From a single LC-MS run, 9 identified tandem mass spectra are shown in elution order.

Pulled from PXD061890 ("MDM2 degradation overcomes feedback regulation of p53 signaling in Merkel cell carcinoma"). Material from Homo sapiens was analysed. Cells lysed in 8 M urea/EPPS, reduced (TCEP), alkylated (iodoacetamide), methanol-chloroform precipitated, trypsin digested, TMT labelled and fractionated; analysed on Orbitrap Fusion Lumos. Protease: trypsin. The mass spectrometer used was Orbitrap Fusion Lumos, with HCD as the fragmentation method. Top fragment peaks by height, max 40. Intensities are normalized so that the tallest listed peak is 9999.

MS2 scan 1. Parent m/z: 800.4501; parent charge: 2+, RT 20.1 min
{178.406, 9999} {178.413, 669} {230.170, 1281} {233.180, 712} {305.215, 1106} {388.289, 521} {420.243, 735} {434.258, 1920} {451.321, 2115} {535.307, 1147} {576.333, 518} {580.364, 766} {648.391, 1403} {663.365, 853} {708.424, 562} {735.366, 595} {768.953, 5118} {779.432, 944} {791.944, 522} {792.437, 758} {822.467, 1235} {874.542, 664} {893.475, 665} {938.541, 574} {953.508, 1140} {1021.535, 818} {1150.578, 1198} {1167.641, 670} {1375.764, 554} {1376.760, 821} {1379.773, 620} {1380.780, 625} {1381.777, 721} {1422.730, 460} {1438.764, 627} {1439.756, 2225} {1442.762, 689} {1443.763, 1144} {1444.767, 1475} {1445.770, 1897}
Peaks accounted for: 451.32 is y1 +K(tmtpro), 434.26 is b1 +(tmtpro)-E, 576.33 is b3 +AA, 663.37 is b4 +S, 822.47 is y4-18, 791.94 is parent-17^2, 305.22 is whole tag
Rank 1: (tmtpro)-EAASPELM(ox)K(tmtpro) [0.90]
PTMs: a TMTpro tag on the N-terminus, oxidation on M8 and a TMTpro tag on K9 | Molecular formula: C57[13C]14H120N12[15N]4O22S | From protein: Advillin (AVIL, O75366) | Organism: Homo sapiens

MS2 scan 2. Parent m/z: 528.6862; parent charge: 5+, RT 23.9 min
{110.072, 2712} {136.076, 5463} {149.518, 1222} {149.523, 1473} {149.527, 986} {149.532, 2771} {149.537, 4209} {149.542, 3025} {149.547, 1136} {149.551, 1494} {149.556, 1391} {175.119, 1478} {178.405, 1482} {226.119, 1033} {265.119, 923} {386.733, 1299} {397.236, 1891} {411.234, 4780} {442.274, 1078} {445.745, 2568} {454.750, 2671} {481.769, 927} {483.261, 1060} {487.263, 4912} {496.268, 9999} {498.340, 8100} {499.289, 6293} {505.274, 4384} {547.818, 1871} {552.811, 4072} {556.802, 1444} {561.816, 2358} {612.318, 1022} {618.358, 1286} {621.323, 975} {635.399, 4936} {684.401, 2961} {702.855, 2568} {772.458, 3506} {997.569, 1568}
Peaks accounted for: 175.12 is y1 +R, 498.34 is y4 +PLL, 635.40 is y5 +H, 772.46 is y6 +H, 386.73 is y6^2, 997.57 is y8 +PQ, 499.29 is y8^2, 556.80 is y9^2 +D, 621.32 is y10^2 +E, 702.86 is y11^2 +Y, 442.27 is b1 +(tmtpro)-H, 684.40 is b3 +LE, 411.23 is b4^2 +H, 454.75 is b5^2 +S, 505.27 is b6^2 +T, 561.82 is b7^2 +I, 618.36 is b8^2 +I, 612.32 is y10-18^2, 445.75 is b5-18^2, 496.27 is b6-18^2, 552.81 is b7-18^2, 226.12 is int PQ, 110.07 is imm. H, 136.08 is imm. Y
Rank 1: (tmtpro)-HLEHSTIIYEDPQHHPLLR [0.99]
PTMs: a TMTpro tag on the N-terminus | Molecular formula: C113[13C]7H184N32[15N]2O33 | From protein: DDB1- and CUL4-associated factor 7 (DCAF7, P61962) | Organism: Homo sapiens

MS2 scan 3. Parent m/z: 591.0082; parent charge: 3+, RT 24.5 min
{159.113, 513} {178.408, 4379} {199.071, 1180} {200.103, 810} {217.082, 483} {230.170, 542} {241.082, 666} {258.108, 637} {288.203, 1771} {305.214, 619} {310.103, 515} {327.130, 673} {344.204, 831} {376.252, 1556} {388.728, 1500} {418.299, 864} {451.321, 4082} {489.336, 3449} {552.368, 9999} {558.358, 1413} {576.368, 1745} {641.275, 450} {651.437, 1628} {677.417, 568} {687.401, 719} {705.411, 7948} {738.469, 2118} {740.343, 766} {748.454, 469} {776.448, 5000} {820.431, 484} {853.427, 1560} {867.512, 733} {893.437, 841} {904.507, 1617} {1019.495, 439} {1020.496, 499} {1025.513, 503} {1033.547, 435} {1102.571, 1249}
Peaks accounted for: 451.32 is y1 +K(tmtpro), 552.37 is y2 +T, 651.44 is y3 +V, 738.47 is y4 +S, 867.51 is y5 +E, 376.25 is b1 +(tmtpro)-A, 489.34 is b2 +I, 576.37 is b3 +S, 705.41 is b4 +E, 776.45 is b5 +A, 904.51 is b6 +Q, 1033.55 is b7 +E, 558.36 is b3-18, 687.40 is b4-18, 1102.57 is b8-18, 677.42 is a4, 748.45 is a5, 199.07 is int SE-18, 200.10 is int AQ, 217.08 is int SE, 258.11 is int QE, 305.21 is whole tag
Rank 1: (tmtpro)-AISEAQESVTK(tmtpro) [0.99]
PTMs: a TMTpro tag on the N-terminus and a TMTpro tag on K11 | Molecular formula: C64[13C]14H133N15[15N]4O26 | From protein: Zinc finger CCCH domain-containing protein 14 (ZC3H14, Q6PJT7) | Organism: Homo sapiens

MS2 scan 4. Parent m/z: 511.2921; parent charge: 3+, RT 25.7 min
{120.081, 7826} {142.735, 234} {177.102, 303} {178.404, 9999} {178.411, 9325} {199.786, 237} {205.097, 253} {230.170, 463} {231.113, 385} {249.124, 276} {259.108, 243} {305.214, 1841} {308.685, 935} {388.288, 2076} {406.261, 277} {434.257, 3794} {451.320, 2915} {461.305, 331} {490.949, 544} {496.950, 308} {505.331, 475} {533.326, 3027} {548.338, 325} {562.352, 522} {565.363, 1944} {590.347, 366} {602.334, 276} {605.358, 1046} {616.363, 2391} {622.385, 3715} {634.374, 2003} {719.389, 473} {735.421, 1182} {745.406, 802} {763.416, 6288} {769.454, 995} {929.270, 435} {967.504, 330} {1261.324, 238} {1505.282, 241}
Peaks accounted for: 451.32 is y1 +K(tmtpro), 565.36 is y2 +N, 622.39 is y3 +G, 769.45 is y4 +F, 434.26 is b1 +(tmtpro)-E, 533.33 is b2 +V, 634.37 is b3 +T, 763.42 is b4 +E, 967.50 is b6 +FG, 548.34 is y2-17, 605.36 is y3-17, 616.36 is b3-18, 745.41 is b4-18, 406.26 is a1, 505.33 is a2, 735.42 is a4, 177.10 is int FG-28, 205.10 is int FG, 120.08 is imm. F, 305.21 is whole tag
Rank 1: (tmtpro)-EVTEFGNK(tmtpro) [0.99]
PTMs: a TMTpro tag on the N-terminus and a TMTpro tag on K8 | Molecular formula: C56[13C]14H112N12[15N]4O21 | From protein: Prostaglandin E synthase 2 (PTGES2, Q9H7Z7) | Organism: Homo sapiens

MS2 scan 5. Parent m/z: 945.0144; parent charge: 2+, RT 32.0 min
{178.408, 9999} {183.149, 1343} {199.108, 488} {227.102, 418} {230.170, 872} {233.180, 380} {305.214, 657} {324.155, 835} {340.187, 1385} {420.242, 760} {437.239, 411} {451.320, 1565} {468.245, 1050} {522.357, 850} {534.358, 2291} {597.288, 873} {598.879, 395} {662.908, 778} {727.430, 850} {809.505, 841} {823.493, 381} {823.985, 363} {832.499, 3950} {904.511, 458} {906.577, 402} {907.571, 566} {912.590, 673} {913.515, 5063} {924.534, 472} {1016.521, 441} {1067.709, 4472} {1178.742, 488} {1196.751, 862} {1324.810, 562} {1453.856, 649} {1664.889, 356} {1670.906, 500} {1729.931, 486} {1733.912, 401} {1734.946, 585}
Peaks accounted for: 451.32 is y1 +K(tmtpro), 522.36 is y2 +A, 809.51 is y5 +TSV, 924.53 is y6 +D, 420.24 is b1 +(tmtpro)-D, 1016.52 is b7-64, 305.21 is whole tag
Rank 1: (tmtpro)-DM(ox)EGLVDTSVAK(tmtpro) [0.90]
PTMs: a TMTpro tag on the N-terminus, oxidation on M2 and a TMTpro tag on K12 | Molecular formula: C68[13C]14H139N15[15N]4O28S | From protein: Tuberin (TSC2, P49815) | Organism: Homo sapiens

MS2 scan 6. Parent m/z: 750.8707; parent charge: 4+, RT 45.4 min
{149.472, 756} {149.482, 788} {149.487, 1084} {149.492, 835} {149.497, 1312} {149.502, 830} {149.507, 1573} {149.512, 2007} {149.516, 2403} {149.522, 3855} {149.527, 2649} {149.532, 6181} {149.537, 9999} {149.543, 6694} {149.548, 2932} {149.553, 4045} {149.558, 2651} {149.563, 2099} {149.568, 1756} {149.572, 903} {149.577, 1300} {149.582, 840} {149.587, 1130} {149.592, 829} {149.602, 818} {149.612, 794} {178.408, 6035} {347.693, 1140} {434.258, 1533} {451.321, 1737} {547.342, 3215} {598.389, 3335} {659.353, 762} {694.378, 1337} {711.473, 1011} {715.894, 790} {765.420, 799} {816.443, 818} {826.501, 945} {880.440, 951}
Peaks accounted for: 451.32 is y1 +K(tmtpro), 598.39 is y2 +F, 711.47 is y3 +I, 826.50 is y4 +D, 434.26 is b1 +(tmtpro)-E, 547.34 is b2 +L, 694.38 is b3 +M(ox), 765.42 is b4 +A, 880.44 is b5 +D, 816.44 is b5-64
Rank 1: (tmtpro)-ELM(ox)ADSENM(ox)DVLHESHDIFK(tmtpro) [0.90]
PTMs: a TMTpro tag on the N-terminus, oxidation on M3, oxidation on M9 and a TMTpro tag on K20 | Molecular formula: C116[13C]14H204N28[15N]4O44S2 | From protein: E3 ubiquitin-protein ligase HERC2 (HERC2, O95714) | Organism: Homo sapiens

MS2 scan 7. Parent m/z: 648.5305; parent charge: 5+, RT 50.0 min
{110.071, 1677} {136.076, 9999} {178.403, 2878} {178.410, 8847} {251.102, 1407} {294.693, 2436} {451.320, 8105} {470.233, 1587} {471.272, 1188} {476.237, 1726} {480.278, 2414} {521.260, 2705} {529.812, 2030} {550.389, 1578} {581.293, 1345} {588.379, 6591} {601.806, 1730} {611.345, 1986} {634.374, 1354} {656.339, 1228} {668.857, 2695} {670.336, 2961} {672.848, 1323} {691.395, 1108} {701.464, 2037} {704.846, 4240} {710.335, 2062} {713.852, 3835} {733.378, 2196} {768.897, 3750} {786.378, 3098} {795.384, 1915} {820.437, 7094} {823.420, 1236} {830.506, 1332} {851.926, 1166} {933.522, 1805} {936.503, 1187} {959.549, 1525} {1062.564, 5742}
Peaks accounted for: 451.32 is y1 +K(tmtpro), 588.38 is y2 +H, 294.69 is y2^2, 701.46 is y3 +L, 830.51 is y4 +E, 959.55 is y5 +E, 480.28 is y5^2, 529.81 is y6^2 +V, 611.35 is y7^2 +Y, 668.86 is y8^2 +D, 733.38 is y9^2 +E, 768.90 is y10^2 +A, 581.29 is b2 +(tmtpro)-M(ox)E, 710.34 is b3 +E, 823.42 is b4 +I, 936.50 is b5 +L, 601.81 is b7^2 +HE, 670.34 is b8^2 +H, 713.85 is b9^2 +S, 476.24 is b9^3, 795.38 is b10^2 +Y, 851.93 is b11^2 +I, 471.27 is y5-18^2, 704.85 is b9-18^2, 786.38 is b10-18^2, 251.10 is int SY, 110.07 is imm. H, 136.08 is imm. Y
Rank 1: (tmtpro)-M(ox)EEILHEHSYIAEDYVEELHK(tmtpro) [0.99]
PTMs: a TMTpro tag on the N-terminus, oxidation on M1 and a TMTpro tag on K21 | Molecular formula: C132[13C]14H222N30[15N]4O46S | From protein: Actin-related protein 5 (ACTR5, Q9H9F9) | Organism: Homo sapiens

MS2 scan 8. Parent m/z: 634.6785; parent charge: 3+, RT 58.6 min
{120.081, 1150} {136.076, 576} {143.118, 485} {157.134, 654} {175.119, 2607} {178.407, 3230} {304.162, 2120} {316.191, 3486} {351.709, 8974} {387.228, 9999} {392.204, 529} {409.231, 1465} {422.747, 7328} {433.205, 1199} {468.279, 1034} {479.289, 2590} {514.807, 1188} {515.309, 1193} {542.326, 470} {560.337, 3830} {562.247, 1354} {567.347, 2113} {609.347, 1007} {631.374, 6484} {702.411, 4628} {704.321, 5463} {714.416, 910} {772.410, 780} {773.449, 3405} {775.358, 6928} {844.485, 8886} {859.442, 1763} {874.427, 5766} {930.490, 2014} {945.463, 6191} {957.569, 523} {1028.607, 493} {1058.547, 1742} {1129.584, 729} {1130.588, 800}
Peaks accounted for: 175.12 is y1 +R, 304.16 is y2 +E, 433.21 is y3 +E, 562.25 is y4 +E, 704.32 is y6 +AA, 775.36 is y7 +A, 874.43 is y8 +V, 945.46 is y9 +A, 1058.55 is y10 +I, 1129.58 is y11 +A, 560.34 is b3 +(tmtpro)-PSA, 631.37 is b4 +A, 702.41 is b5 +A, 773.45 is b6 +A, 844.49 is b7 +A, 957.57 is b8 +I, 1028.61 is b9 +A, 542.33 is b3-18, 1130.59 is y11 iso1
Rank 1: (tmtpro)-PSAAAAAIAVAAAEEER [0.90]
PTMs: a TMTpro tag on the N-terminus | Molecular formula: C75[13C]7H137N21[15N]2O28

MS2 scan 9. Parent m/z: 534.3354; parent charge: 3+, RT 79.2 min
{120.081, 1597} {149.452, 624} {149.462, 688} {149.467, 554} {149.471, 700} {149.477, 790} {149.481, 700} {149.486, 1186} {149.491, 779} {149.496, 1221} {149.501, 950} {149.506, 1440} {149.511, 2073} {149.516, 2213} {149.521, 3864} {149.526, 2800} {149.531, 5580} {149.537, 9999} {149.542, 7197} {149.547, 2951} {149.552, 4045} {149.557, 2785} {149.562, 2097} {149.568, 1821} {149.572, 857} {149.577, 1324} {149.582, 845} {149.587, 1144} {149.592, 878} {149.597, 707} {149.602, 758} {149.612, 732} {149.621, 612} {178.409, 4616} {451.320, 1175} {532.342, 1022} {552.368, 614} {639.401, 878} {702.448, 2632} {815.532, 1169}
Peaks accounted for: 451.32 is y1 +K(tmtpro), 552.37 is y2 +T, 639.40 is y3 +S, 532.34 is b2 +(tmtpro)-LN, 702.45 is b4 +LG, 815.53 is b5 +L, 120.08 is imm. F
Rank 1: (tmtpro)-LNLGLFSTK(tmtpro) [0.90]
PTMs: a TMTpro tag on the N-terminus and a TMTpro tag on K9 | Molecular formula: C62[13C]14H127N13[15N]4O19 | From protein: Lysine-specific demethylase 6B (KDM6B, O15054) | Organism: Homo sapiens